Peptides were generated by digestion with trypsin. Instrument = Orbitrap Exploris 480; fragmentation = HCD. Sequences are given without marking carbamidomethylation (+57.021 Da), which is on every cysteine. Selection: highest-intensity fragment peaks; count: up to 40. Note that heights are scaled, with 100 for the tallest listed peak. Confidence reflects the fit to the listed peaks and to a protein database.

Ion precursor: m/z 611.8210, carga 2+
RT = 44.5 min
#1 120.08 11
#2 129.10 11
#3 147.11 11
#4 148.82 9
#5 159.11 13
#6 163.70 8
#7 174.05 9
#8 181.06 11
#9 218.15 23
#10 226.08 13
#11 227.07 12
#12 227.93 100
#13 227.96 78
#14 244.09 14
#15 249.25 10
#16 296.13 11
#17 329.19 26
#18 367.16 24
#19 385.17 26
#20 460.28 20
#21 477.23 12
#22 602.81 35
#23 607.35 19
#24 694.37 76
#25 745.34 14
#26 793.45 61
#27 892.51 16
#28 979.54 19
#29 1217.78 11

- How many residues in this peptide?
  Peptide length = 11 residues.

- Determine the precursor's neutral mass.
  The calculation (m/z − 1.00728) × 2 returns 1221.627 Da.

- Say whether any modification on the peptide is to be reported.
  Modifications to report: none.

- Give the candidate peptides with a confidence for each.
  QDSVVSFLEAK (almost certain)

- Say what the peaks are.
  120.08 (F immonium), 129.10 (y1-H2O), 147.11 (y1), 218.15 (y2), 226.08 (b2-H2O), 227.07 (b2-NH3), 244.09 (b2), 329.19 (y3-H2O), 460.28 (y4), 602.81 (prec-H2O++), 607.35 (y5), 694.37 (y6), 793.45 (y7), 892.51 (y8)

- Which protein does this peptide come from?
  Carnitine O-acetyltransferase (Crat, A0AAX6PDB6, Heterocephalus glaber), residues 243 to 253.

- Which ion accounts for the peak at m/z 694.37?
  The signal at m/z 694.37 corresponds to y6, namely the last 6 residues (SFLEAK), charge 1+.